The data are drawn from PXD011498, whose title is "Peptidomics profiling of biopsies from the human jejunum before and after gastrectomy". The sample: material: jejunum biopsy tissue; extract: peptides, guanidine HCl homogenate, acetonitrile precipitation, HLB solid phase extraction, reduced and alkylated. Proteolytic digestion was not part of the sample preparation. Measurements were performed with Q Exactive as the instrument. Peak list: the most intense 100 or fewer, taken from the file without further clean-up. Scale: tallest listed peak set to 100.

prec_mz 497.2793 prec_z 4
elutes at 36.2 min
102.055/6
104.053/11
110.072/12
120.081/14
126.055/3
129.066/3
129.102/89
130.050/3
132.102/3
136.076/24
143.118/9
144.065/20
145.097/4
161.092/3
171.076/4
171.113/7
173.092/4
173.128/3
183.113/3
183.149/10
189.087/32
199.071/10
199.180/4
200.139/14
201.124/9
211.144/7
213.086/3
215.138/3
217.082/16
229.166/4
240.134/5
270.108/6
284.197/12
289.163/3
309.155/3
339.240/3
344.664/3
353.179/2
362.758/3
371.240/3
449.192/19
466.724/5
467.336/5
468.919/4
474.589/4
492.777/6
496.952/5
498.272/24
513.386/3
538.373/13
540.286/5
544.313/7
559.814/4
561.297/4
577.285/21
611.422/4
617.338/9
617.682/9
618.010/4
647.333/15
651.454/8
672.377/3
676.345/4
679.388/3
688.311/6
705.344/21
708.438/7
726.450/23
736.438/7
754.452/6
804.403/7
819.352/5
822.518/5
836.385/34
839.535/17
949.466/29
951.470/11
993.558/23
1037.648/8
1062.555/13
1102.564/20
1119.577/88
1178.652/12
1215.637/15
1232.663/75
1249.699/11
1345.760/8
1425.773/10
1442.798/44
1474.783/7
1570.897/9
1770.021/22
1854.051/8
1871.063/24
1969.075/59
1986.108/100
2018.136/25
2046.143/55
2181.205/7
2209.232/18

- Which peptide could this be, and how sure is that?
  DTAKKPIIGILMQKC(cam)RN
P(correct): 0.99

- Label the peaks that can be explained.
  precursor 1986.108 | y9 1119.577 | y10 1232.663 | y12 1442.798 | y6 836.385 | a2 189.087 | y7 949.466 | y16 1871.063 | precursor^2 993.558 | a7 726.450 | y15 1770.021 | y5 705.344 | y4 577.285 | y9-NH3 1102.564 | y3 449.192 | b2 217.082 | y10-NH3 1215.637 | internal AK 200.139 | y8 1062.555 | internal IIG 284.197 | Imm-M 104.053 | internal PI-CO 183.149 | b2-H2O 199.071 | y12-NH3 1425.773 | y13 1570.897 | internal IG-CO 143.118 | y11 1345.760 | b16 1854.051 | b10 1037.648 | internal IG 171.113 | b7-H2O 736.438 | b5 544.313 | internal PI 211.144 | b3-H2O 270.108 | precursor-H2O^4 492.777 | y5-NH3 688.311 | b7 754.452 | y6-NH3 819.352 | internal KKPI 467.336 | y7-NH3^2 466.724 | internal TA 173.092 | internal TA-CO 145.097 | y2 289.163 | internal KPI 339.240 | y5-NH3^2 344.664 | y5^2 353.179

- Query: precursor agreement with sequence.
  Calculated m/z 497.2801 implies an error of -1.7 ppm.

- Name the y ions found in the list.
  y2, y3, y4, y5, y6, y7, y8, y9, y10, y11, y12, y13, y15 and y16.

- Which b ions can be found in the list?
  b2, b5, b7, b10 and b16.